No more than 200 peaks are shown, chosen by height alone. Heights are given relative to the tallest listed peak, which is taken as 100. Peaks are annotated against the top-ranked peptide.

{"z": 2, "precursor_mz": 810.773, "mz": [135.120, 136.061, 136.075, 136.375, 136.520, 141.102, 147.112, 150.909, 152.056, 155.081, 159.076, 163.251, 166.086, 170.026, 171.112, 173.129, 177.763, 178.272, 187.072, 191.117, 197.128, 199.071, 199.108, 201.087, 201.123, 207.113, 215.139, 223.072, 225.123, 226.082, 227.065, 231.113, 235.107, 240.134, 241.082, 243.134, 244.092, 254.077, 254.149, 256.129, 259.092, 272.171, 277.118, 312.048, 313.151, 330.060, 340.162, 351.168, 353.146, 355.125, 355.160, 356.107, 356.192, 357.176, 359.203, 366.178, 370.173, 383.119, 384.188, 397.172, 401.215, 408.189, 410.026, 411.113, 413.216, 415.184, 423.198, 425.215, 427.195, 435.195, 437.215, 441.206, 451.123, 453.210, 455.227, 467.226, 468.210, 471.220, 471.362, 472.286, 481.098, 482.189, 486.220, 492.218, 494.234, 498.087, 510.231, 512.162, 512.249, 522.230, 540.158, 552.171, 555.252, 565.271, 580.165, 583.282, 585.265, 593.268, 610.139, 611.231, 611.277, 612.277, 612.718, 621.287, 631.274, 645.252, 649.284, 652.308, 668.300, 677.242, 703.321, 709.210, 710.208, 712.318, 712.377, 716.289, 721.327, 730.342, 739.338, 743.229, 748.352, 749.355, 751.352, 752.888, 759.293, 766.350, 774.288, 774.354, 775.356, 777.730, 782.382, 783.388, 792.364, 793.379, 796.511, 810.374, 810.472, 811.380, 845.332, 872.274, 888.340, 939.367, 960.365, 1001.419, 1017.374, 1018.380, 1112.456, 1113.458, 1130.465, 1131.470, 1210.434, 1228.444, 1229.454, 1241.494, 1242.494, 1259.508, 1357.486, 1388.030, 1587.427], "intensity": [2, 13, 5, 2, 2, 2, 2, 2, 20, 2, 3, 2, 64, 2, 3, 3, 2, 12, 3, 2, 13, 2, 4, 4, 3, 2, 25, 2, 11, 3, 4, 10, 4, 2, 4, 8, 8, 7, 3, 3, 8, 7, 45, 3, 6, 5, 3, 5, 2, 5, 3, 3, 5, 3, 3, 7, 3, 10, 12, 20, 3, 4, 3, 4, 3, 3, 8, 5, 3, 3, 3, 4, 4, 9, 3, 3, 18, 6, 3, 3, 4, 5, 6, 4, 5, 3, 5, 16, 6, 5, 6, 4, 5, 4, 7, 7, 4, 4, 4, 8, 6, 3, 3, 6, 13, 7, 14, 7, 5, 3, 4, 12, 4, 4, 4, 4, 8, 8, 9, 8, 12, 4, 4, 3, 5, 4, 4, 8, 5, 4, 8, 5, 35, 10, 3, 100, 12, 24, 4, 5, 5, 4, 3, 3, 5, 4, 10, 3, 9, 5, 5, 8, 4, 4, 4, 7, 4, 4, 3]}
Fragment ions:
166.086  y1
277.118  y2-H2O
215.139  a2
397.172  b4-H2O
468.210  b5-H2O
649.284  b6
631.274  b6-H2O
748.352  b7
225.123  b2-H2O
243.134  b2
1228.444  b11-H3PO4
244.092  GDA internal
730.342  b7-H2O
621.287  a6
486.220  b5
136.075  imm. Y
1229.454  b11-H3PO4+i
1357.486  b12-H3PO4
749.355  b7+i
357.176  LGDA internal
415.184  b4
Best hit: ELGDAYVS[Phospho]S[Phospho]DEEF (very strong)
Modified residues: phosphorylation on S8 and phosphorylation on S9 | Matched intensity: 26% | Backbone bonds with an ion: 6 of 12 | Observed mass: 1619.531 Da | Order not fixed by the main ion series: E1-L2, G3-D4, S8-E12

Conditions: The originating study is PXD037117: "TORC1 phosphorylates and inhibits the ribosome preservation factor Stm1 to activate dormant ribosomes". The study covers Saccharomyces cerevisiae and Homo sapiens. Conditions of this sample: extract: phosphopeptides (Fe(III)-IMAC enrichment). Spectra from Orbitrap Fusion Lumos.